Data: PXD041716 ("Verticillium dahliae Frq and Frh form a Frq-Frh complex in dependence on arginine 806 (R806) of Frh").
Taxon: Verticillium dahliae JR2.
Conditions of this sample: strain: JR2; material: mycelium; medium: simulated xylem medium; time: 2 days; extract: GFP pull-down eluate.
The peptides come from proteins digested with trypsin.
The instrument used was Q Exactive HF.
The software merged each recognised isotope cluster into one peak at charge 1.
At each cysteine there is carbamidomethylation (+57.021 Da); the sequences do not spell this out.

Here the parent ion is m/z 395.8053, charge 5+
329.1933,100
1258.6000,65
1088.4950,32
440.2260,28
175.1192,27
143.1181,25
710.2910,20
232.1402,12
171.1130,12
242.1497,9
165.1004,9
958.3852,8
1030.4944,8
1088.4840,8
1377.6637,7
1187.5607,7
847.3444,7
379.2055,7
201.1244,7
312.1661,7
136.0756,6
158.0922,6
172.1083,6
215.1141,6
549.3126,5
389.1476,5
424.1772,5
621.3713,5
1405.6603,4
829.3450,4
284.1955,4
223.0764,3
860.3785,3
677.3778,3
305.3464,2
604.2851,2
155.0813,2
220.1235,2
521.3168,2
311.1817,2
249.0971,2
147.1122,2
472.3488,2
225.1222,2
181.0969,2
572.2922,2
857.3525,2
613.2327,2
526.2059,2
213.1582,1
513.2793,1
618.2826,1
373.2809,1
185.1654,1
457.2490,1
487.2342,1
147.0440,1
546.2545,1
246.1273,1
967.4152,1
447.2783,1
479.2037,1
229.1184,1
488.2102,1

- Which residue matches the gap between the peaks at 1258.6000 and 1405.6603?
  Difference 147.0603, in line with phenylalanine (F) (residue mass 147.0684).

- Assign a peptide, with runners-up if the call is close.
  AVIQHPSHCLDFLQPGR
Probability: 0.99

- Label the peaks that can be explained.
  143.1181 a2, 155.0813 PG internal, 158.0922 y1-NH3, 165.1004 y3²⁺, 171.1130 b2, 175.1192 y1, 185.1654 VI-CO internal, 201.1244 LD-CO internal, 213.1582 VI internal, 215.1141 y2-NH3, 229.1184 LD internal, 232.1402 y2, 242.1497 IQ internal, 284.1955 b3, 311.1817 y3-H2O, 312.1661 y3-NH3, 329.1933 y3, 389.1476 CLD internal, 440.2260 y4-NH3, 457.2490 y4, 521.3168 a5, 526.2059 HCLD internal, 549.3126 b5, 572.2922 b10²⁺, 710.2910 PSHCLD internal, 1030.4944 b9, 1258.6000 b11, 1405.6603 b12

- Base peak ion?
  Identity of m/z 329.1933: y3 - the last 3 residues (PGR), charge 1+.

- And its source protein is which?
  ATP-dependent RNA helicase DOB1 (BJF96_g3877, A0AA44WN79), residues 684 to 700; it is shared, with other genes numbering 1.

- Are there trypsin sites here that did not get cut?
  No missed cleavages.